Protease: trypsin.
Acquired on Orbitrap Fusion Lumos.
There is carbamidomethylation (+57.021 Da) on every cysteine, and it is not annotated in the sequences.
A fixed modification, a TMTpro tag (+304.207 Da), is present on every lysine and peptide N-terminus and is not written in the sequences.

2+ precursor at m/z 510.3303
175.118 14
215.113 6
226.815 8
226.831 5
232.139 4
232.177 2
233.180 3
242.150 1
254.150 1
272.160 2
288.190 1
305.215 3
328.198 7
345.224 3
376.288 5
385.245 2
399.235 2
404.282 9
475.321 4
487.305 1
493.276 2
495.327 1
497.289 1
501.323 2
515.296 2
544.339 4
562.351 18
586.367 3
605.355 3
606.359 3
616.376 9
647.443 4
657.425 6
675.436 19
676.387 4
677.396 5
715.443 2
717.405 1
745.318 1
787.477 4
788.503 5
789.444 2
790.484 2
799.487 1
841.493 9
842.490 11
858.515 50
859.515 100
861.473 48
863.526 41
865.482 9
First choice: VASIIGR
Confidence in the match: 98%
Formula: C39[13C]7H83N11[15N]2O12 | Theoretical neutral mass: 1018.6460 Da | Share of listed intensity explained: 27% | Bond coverage: 6 of 6 | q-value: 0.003 | Measured neutral mass: 1018.646 Da | Order not fixed by the main ion series: none
Peak annotations:
175.118 → y1
215.113 → y2-NH3
232.139 → y2
254.150 → ASI-H2O internal
272.160 → ASI internal
305.215 → whole tag
328.198 → y3-NH3
345.224 → y3
376.288 → a1
385.245 → ASII internal
404.282 → b1
475.321 → b2
501.323 → precursor-H2O++
544.339 → b3-H2O
562.351 → b3
616.376 → y6
647.443 → a4
657.425 → b4-H2O
675.436 → b4
Probably co-isolated: MGLALGR, charge 2, m/z 511.31; its peaks: b2 493.276, y6 586.367, b3 606.359, b4 677.396, b5 790.484